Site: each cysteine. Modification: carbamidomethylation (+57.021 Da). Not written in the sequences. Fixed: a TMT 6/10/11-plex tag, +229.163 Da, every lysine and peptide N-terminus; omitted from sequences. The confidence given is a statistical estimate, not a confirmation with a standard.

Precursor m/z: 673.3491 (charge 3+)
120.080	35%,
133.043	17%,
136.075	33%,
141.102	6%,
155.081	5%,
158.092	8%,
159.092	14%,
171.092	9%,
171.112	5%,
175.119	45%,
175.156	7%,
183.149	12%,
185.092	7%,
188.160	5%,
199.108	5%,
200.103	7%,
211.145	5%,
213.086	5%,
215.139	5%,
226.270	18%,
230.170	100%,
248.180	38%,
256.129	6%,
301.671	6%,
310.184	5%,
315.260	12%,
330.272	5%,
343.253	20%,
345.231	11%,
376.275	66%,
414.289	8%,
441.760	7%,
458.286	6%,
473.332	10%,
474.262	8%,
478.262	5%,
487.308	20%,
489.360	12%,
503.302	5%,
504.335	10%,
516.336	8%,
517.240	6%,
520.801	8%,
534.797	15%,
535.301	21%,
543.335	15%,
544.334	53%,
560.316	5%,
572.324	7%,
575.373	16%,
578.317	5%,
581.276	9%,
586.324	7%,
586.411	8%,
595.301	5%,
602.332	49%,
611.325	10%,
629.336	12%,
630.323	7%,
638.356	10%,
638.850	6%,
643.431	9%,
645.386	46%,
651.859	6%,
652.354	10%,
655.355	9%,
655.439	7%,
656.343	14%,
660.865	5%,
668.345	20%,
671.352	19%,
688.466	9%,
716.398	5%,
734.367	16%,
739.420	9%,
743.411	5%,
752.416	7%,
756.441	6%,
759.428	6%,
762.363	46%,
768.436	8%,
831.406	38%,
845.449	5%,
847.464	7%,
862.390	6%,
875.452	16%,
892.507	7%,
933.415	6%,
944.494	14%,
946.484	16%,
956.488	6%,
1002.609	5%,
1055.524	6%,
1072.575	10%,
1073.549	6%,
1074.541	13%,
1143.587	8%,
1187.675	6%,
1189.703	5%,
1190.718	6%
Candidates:
1) GSLDCLAQIYGHEGLR | very high
Molecular formula: C84[13C]4H141N24[15N]O27S | Error: +0.0 ppm | Bond coverage: 11 of 15 | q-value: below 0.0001 | Source protein: Mitochondrial basic amino acids transporter (SLC25A29, Q8N8R3) | Neutral mass: 2017.025 Da | Stretches of unproven order: G1-L3, E13-L15
Annotated peaks: 133.043 (imm C(cam)); 136.075 (imm Y); 158.092 (y1-NH3); 175.119 (y1); 230.170 (tag ion); 474.262 (y4); 487.308 (b3); 602.332 (b4); 611.325 (y5); 668.345 (y6); 734.367 (a5); 762.363 (b5); 831.406 (y7); 875.452 (b6); 944.494 (y8); 946.484 (b7); 1055.524 (y9-NH3); 1074.541 (b8); 1143.587 (y10)

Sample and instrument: The sample analysed here came from Homo sapiens. Cell pellets lysed in SDT buffer, FASP trypsin digestion, TMT 6-plex labelling, high-pH reverse-phase fractionation, nanoLC C18 separation, Orbitrap data-dependent top10 HCD acquisition in positive mode. The sample: strain: SaOS-2; material: osteosarcoma cells; tmt mix: MST4 overexpression and empty vector control, three replicates each. The proteins underwent trypsin digestion. Instrument: Orbitrap Fusion; fragmentation: HCD.